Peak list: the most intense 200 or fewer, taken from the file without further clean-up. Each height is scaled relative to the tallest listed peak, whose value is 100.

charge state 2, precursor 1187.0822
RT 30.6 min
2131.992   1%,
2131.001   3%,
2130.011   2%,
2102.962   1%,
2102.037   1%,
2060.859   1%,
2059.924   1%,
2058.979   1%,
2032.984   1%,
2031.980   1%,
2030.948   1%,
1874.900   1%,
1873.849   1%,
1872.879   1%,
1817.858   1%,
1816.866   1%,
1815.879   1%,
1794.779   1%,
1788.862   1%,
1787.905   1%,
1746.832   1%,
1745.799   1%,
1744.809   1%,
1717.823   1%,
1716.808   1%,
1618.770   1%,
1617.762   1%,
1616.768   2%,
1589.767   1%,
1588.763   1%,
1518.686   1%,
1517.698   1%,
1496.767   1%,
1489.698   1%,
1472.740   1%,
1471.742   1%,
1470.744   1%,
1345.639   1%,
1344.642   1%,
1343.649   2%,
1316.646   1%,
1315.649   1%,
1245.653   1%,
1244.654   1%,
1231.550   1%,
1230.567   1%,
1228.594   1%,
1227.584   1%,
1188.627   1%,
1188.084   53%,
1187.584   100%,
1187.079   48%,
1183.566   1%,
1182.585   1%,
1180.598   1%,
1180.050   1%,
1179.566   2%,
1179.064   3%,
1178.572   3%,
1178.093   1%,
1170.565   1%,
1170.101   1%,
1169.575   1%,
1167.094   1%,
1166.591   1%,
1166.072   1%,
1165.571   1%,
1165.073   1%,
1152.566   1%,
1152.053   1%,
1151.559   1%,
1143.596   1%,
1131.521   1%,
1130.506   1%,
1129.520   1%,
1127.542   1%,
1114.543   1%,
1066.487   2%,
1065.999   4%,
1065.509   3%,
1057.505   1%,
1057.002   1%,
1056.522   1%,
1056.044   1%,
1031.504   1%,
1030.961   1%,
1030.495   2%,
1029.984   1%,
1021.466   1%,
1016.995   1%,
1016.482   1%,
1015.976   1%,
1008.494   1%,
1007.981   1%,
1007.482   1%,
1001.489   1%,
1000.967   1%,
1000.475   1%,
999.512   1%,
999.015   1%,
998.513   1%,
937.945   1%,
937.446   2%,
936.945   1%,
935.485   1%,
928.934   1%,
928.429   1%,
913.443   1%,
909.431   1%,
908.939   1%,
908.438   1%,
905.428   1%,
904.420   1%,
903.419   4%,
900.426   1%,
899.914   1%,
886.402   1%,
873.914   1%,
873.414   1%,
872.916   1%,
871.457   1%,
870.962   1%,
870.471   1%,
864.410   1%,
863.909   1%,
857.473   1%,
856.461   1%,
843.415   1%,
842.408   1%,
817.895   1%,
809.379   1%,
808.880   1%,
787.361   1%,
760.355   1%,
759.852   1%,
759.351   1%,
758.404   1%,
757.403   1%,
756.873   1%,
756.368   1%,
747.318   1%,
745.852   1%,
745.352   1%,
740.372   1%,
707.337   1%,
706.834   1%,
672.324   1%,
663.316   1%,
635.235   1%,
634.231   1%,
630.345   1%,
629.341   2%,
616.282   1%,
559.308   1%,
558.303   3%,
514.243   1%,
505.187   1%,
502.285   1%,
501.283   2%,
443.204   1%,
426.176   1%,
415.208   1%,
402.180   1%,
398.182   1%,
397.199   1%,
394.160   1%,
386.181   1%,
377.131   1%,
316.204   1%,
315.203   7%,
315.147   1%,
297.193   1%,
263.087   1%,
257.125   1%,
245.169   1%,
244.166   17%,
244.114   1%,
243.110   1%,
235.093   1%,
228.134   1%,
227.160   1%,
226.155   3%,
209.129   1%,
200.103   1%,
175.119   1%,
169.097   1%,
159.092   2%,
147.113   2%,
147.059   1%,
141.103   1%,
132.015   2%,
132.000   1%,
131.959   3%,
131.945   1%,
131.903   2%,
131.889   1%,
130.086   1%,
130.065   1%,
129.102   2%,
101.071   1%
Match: MMNQELRPETLC[Propionamide]VQAGWAPK
Reliability: fairly high, 90%
Calculated monoisotopic mass: 2372.1439 Da; Bond coverage: 18 of 19; Protein match: O-acetylhomoserine/O-acetylserine sulfhydrylase (Amuc_0790, B2UQ89); Taxon: Akkermansia muciniphila; Measured neutral mass: 2372.150 Da; Order not shown by the fragments: none
What each peak is:
precursor++ 13C: 1187.58
precursor++ 13C2: 1188.08
precursor++: 1187.08
y2: 244.17
y3: 315.20
b7: 903.42
precursor-NH3++ 13C: 1179.06
precursor-NH3++: 1178.57
y2-H2O: 226.16
y5: 558.30
b18++: 1065.51
b18 13C: 2131.00
y6: 629.34
y1: 147.11
b17++ 13C: 1030.50
b11: 1343.65
immonium W: 159.09
y1-H2O: 129.10
b13: 1616.77
b18: 2130.01
y4: 501.28
precursor-NH3++ 13C2: 1179.57
b16++ 13C: 937.45
y7: 757.40
y2 13C: 245.17
b13 13C: 1617.76
b7 13C: 904.42
b15++ 13C: 908.94
y13: 1470.74
y13 13C: 1471.74
b9: 1129.52
b18 13C2: 2131.99
b11 13C: 1344.64
b15++: 908.44
b16++: 936.95
b17++: 1029.98
b12++ 13C: 759.85
b12: 1517.70
b14++: 872.92
b14 13C: 1745.80
b17: 2058.98
b14++ 13C: 873.41
y15++: 870.47
b14: 1744.81
b12++: 759.35
b15: 1815.88
y5 13C: 559.31
precursor-H2O++: 1178.09
b18-NH3++: 1057.00
y6 13C: 630.35
y3 13C: 316.20
b13++ 13C: 809.38
b5: 634.23
b16: 1872.88
int AGW: 315.15
y7 13C: 758.40
b13++: 808.88
b18-NH3++ 13C: 1057.51
int C[Propionamide]VQ: 402.18
y8: 856.46
y11: 1244.65
a13: 1588.76
b13 13C2: 1618.77
b10: 1230.57
b15-NH3++: 899.91
y11 13C: 1245.65
b4: 505.19
b14++ 13C2: 873.91
y1-NH3: 130.09
b16++ 13C2: 937.95
a13 13C: 1589.77
int QAG: 257.13
b7-NH3: 886.40
int AP: 169.10
y17++ 13C: 999.51
int QA: 200.10
immonium Q: 101.07
b11 13C2: 1345.64
y4 13C: 502.29
y10: 1143.60
y7-NH3: 740.37
int AGWA: 386.18
int VQ: 228.13
y17++: 999.02
y18++: 1056.04
b7 13C2: 905.43
b16-NH3++ 13C: 928.93
int QAGW: 443.20
y3-H2O: 297.19
y13 13C2: 1472.74
b17-NH3++: 1021.47
b2: 263.09
b6: 747.32
a11: 1315.65
int NQ: 243.11
b16-NH3++: 928.43
b12++ 13C2: 760.36
b8: 1000.48
b3: 377.13
b5 13C: 635.24
b11++: 672.32
b11-H2O++: 663.32
int AP-CO: 141.10
a12: 1489.70
a2: 235.09
a11 13C: 1316.65
b14-H2O++ 13C: 864.41
y2-H2O 13C: 227.16
b14-H2O++: 863.91

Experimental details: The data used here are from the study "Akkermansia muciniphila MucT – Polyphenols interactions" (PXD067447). Source organism: Akkermansia muciniphila ATCC BAA-835. The enzyme used for digestion was trypsin. Run on Orbitrap Exploris 480, fragmented with HCD.